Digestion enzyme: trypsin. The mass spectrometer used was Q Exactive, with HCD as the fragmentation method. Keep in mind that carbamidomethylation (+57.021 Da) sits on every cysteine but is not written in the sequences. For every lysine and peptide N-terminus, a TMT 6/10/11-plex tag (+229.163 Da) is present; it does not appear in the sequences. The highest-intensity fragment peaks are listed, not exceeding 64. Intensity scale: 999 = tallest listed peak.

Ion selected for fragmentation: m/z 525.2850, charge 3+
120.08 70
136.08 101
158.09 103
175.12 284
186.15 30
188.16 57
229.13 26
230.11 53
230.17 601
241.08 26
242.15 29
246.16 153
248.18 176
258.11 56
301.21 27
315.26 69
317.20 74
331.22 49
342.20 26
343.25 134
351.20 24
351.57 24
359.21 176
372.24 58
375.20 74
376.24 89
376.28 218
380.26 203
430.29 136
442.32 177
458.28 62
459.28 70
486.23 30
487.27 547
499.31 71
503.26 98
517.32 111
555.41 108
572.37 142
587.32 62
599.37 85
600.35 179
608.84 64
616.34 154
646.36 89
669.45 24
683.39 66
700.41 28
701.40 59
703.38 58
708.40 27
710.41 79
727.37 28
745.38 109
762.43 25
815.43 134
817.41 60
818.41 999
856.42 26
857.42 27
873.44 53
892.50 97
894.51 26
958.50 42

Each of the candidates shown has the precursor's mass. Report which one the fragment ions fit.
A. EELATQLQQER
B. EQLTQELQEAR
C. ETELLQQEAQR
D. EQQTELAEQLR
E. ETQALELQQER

Candidate B, EQLTQELQEAR.

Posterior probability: 99%
Peaks accounted for: y1 +R at 175.12 | y2 +A at 246.16 | y3 +E at 375.20 | y4 +Q at 503.26 | y5 +L at 616.34 | y6 +E at 745.38 | y7 +Q at 873.44 | b1 +E at 359.21 | b2 +Q at 487.27 | b3 +L at 600.35 | b4 +T at 701.40 | b6 +QE at 958.50 | y1-NH3 at 158.09 | y2-NH3 at 229.13 | y4-NH3 at 486.23 | y6-H2O at 727.37 | y7-NH3 at 856.42 | b4-H2O at 683.39 | a1 at 331.22 | a2 at 459.28 | a3 at 572.37 | intact tag at 230.17 | y7-NH3 isotope at 857.42